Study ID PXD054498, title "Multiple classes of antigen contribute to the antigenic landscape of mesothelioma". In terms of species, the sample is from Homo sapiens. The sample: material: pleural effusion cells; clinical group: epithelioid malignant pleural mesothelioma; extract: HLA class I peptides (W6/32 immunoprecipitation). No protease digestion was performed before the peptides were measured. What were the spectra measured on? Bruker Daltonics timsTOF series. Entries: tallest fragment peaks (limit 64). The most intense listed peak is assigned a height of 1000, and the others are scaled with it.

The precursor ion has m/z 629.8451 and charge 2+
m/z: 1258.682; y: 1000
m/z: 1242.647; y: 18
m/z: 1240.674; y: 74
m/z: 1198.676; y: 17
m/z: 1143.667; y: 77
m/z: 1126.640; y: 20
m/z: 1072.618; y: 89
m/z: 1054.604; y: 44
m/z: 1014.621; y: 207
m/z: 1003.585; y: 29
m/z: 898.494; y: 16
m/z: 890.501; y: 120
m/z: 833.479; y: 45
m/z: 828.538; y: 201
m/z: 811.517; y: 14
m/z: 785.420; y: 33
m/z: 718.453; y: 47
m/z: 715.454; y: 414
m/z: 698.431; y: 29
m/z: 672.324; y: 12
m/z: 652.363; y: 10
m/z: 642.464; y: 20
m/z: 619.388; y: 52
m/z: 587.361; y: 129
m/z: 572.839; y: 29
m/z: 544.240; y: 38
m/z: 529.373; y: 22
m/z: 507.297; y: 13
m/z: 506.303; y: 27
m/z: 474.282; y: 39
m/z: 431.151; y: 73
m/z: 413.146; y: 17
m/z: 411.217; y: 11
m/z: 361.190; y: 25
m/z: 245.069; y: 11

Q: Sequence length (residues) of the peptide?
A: It has 9 residues.

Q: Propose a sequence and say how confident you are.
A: DEWIKILRW (99%)

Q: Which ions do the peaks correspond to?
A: 245.069 (b2); 361.190 (y2); 413.146 (b3-18); 431.151 (b3); 474.282 (y3); 544.240 (b4); 587.361 (y4); 672.324 (b5); 698.431 (y5-17); 715.454 (y5); 785.420 (b6); 811.517 (y6-17); 828.538 (y6); 898.494 (b7); 1014.621 (y7); 1054.604 (b8); 1126.640 (y8-17); 1143.667 (y8); 1258.682 (p)

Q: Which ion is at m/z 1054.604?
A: The signal at m/z 1054.604 corresponds to b8, namely the first 8 residues (DEWIKILR), charge 1+.

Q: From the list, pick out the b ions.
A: b2, b3, b4, b5, b6, b7 and b8.

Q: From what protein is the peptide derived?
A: Dual adapter for phosphotyrosine and 3-phosphotyrosine and 3-phosphoinositide (DAPP1, Q9UN19), residues 248 to 256.